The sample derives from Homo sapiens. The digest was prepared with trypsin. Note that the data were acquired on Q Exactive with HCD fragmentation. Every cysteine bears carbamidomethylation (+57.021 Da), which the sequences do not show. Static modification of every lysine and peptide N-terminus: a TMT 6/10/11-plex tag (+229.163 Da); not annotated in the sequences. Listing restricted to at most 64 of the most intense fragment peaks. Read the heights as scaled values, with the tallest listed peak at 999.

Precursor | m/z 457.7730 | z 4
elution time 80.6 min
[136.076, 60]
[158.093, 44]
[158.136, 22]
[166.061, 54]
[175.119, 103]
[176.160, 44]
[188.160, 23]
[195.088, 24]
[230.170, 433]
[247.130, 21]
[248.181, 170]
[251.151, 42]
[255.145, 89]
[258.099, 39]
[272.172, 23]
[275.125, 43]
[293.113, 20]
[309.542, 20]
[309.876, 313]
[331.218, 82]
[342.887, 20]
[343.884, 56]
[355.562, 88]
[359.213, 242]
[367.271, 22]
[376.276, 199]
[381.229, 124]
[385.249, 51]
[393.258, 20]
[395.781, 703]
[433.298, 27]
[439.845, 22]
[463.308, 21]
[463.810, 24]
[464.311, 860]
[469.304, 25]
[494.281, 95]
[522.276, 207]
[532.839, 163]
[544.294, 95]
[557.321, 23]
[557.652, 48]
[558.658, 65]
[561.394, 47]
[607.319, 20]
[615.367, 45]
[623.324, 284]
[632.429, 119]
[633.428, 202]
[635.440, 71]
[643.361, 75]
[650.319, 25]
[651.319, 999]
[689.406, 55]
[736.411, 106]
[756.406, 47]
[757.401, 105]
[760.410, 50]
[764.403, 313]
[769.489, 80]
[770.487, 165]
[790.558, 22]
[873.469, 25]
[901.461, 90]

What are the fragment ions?
376.276: y1+
367.271: y2++
790.558: y3+
395.781: y3++
464.311: y4++
309.876: y4+++
532.839: y5++
355.562: y5+++
393.258: y6+++
359.213: b1+
522.276: b2+
651.319: b3+
764.403: b4+
901.461: b5+
331.218: a1+
494.281: a2+
623.324: a3+
736.411: a4+
873.469: a5+
195.088: int(HG)
247.130: int(HH-CO)
251.151: int(IH)
275.125: int(HH)
293.113: int(YE)
689.406: int(HHGK)
136.076: Imm-Y
230.170: tag ion

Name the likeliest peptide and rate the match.
EYEIHHGKK - 0.99

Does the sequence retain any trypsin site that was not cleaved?
n = 1; after K8.